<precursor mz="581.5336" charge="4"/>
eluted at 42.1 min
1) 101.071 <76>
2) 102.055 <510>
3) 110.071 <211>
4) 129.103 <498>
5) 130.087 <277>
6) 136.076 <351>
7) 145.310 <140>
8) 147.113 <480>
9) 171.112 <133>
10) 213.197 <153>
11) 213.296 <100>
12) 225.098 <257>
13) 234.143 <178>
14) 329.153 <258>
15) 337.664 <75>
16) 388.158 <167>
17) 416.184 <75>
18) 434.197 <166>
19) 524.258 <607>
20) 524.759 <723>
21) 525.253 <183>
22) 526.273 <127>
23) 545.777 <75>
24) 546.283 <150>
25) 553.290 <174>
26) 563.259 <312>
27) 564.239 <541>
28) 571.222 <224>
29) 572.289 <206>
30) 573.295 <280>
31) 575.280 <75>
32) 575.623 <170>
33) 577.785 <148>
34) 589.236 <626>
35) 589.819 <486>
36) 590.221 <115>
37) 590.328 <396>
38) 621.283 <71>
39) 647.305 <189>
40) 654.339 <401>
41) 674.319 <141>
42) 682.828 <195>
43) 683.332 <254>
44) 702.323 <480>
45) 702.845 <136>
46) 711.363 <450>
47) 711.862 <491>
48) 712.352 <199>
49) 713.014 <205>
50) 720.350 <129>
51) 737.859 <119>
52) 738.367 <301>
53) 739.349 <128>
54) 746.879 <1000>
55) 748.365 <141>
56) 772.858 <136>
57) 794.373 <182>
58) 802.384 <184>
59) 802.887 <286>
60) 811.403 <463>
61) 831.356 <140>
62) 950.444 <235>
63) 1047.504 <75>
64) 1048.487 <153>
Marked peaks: y1 +K (147.113), y9^2+ (589.819), y10^2+ +E (654.339), y11^2+ +N (711.363), y12^2+ +A (746.879), y13^2+ +E (811.403), b2 +SH (225.098), b3 +Y (388.158), b5 +SN (589.236), b6 +I (702.323), b7 +E (831.356), b7^2+ (416.184), y1-18 (129.103), y1-17 (130.087), y11-17^2+ (702.845), y12-17^2+ (738.367), y13-18^2+ (802.384), y13-17^2+ (802.887), b5-18 (571.222), b10-18^2+ (564.239), imm Q (101.071), imm E (102.055), imm H (110.071), imm Y (136.076), y11^2+ isotope (711.862)
Call: SHYSNIEANESEEVRQFRK (confidence 99%)
Monoisotopic mass: 2322.0989 Da
Mass error: +2.8 ppm
Share of listed intensity explained: 55%
Backbone bonds with an ion: 9 of 18
From protein: Calpain small subunit 1 (Capns1, O88456)
Position in protein: 85-103
Taxon: Mus musculus
Observed mass: 2322.105 Da
Stretches of unproven order: S1-H2, S4-N5, S11-R18

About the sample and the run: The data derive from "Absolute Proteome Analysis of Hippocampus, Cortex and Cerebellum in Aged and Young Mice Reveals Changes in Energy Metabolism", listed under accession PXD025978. Species sampled: Mus musculus. Recorded for this sample: strain: C57BL/10J; extract: SDS lysate, MED FASP LysC and trypsin digest. Cleaved with trypsin. Mass spectrometer: Q Exactive HF. Fragmentation method: HCD.